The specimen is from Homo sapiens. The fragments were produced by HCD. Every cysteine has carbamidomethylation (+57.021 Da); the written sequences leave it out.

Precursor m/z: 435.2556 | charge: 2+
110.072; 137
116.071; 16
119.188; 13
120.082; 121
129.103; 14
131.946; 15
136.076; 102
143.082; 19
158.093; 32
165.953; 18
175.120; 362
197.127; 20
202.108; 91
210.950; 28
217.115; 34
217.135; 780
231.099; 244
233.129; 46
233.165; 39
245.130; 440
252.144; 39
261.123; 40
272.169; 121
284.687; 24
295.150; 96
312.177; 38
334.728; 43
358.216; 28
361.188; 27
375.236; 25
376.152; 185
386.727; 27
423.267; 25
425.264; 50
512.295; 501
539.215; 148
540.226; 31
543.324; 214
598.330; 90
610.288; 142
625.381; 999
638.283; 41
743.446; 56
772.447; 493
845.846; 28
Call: PFLSLHR
Conf.: high
Stretches of unproven order: none
Fragment matches: 175.120: y1 | 312.177: y2 | 425.264: y3 | 512.295: y4 | 625.381: y5 | 772.447: y6 | 386.727: y6 2+ | 245.130: b2 | 358.216: b3 | 158.093: y1-NH3 | 295.150: y2-NH3 | 217.135: a2 | 110.072: immonium H | 120.082: immonium F